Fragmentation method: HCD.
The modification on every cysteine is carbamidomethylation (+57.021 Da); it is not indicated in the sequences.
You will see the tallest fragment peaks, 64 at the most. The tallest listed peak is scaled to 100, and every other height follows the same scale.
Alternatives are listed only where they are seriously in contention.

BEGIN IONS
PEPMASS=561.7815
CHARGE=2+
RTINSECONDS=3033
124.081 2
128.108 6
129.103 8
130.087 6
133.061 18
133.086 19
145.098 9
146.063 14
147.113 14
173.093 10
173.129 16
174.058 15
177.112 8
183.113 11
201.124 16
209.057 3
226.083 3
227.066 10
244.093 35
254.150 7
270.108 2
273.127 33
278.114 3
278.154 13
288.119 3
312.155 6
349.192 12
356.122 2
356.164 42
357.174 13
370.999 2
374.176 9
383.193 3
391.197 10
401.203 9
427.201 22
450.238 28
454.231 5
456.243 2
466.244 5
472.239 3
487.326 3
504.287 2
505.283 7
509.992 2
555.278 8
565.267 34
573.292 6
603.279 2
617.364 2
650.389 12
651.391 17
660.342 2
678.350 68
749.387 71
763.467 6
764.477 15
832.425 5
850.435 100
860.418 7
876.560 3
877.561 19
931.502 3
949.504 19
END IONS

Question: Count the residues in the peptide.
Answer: 10 residues.

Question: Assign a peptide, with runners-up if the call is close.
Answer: (ac)-MVTALDTAMK - very strong

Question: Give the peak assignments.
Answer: y(1)-H2O (129.103), y(1)-NH3 (130.087), internal TA-CO (145.098), a(1) (146.063), y(1) (147.113), internal TA (173.093), internal VT-CO (173.129), b(1) (174.058), internal VT-H2O (183.113), internal VT (201.124), internal DTA-H2O (270.108), b(2) (273.127), y(2) (278.154), internal DTA (288.119), y(3) (349.192), b(3)-H2O (356.164), b(3) (374.176), internal TALD (401.203), b(4)-H2O (427.201), y(4) (450.238), y(5) (565.267), y(6)-H2O (660.342), y(6) (678.350), y(7) (749.387), y(8)-H2O (832.425), y(8) (850.435), y(9)-H2O (931.502), y(9) (949.504)

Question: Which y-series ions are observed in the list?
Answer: y1, y2, y3, y4, y5, y6, y7, y8 and y9.

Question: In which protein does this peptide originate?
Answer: Bridging integrator 3 (BIN3, Q9NQY0), residues 81 to 90.

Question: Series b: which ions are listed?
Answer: b1, b2 and b3.